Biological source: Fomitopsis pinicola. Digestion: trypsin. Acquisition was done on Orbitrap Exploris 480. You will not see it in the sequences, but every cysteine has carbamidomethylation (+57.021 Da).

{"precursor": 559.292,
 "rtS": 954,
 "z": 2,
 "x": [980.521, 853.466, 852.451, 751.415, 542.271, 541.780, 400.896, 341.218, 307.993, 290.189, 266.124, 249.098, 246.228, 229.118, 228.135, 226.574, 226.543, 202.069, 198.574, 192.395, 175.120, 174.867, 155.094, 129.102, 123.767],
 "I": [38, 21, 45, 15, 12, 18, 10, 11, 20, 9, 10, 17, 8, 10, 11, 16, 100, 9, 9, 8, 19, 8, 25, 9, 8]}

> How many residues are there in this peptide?
The peptide has 9 residues.

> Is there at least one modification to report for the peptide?
No, none.

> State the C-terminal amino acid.
Arginine (R)

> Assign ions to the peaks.
175.120,y1
751.415,y6
980.521,y8
266.124,b2
249.098,b2-NH3

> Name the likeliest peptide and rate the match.
HQTYVNVTR
How sure: firm